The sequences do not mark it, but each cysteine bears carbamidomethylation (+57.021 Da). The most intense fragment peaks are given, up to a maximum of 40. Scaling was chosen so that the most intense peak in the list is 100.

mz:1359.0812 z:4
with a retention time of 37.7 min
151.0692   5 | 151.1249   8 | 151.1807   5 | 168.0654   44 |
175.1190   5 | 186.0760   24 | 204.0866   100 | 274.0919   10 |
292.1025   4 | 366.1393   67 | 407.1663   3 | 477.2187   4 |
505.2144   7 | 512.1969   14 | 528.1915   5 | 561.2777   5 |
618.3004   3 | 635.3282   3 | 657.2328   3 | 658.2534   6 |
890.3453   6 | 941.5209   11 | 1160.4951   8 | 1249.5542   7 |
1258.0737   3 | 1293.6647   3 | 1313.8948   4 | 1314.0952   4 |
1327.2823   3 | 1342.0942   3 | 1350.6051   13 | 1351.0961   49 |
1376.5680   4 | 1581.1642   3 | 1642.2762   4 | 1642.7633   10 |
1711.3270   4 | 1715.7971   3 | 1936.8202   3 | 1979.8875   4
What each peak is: none made
Candidate: none found
Observed mass: 5432.296 Da

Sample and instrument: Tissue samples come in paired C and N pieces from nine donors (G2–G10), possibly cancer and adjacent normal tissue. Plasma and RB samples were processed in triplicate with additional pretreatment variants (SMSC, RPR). Proteins were cut into peptides with trypsin. Fragmented by HCD.